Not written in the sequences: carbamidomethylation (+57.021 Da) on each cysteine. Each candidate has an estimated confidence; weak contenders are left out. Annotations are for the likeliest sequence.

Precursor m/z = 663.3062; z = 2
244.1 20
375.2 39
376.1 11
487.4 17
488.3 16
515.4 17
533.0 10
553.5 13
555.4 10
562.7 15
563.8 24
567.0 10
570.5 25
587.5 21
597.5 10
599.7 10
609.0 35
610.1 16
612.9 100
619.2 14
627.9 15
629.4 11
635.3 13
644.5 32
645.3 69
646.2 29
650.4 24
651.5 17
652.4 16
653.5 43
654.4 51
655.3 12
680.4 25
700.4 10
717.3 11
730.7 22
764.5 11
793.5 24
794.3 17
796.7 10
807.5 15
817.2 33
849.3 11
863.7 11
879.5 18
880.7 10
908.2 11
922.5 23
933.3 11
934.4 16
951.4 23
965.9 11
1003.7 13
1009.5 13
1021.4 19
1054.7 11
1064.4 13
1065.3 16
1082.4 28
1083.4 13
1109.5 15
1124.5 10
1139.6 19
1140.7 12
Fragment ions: y_2 +PK at 244.1; y_3 +M at 375.2; y_5 +YA at 609.0; y_6 +A at 680.4; y_7 +L at 793.5; y_8 +E at 922.5; y_9 +S at 1009.5; b_5 at 533.0; b_7 +LA at 717.3; b_9 +YA at 951.4; b_10 +M at 1082.4; b_7-17 at 700.4; b_9-17 at 934.4; b_10-18 at 1064.4; parent-18^2 at 654.4; y_3 isotope at 376.1; y_5 isotope at 610.1; b_10 isotope at 1083.4
First choice: SDNSELAYAMPK
Estimated confidence: confident
Precursor mass error: +0.7 ppm | Intensity explained: 30% | Bond coverage: 7 of 11 | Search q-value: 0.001 | Organism: Ceratopteris richardii | Precursor neutral mass: 1324.598 Da | Residues the ladder does not order: S1-N3, Y8-A9, P11-K12

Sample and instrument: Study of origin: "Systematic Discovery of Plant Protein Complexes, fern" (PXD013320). The biological source of the sample is Ceratopteris richardii. Recorded for this sample: run type: fraction series; material: frond extract; extract: native extract, size exclusion chromatography. The proteins underwent trypsin digestion. Spectra from Orbitrap Fusion. MS2 resolution: low (0.5 m/z tolerance).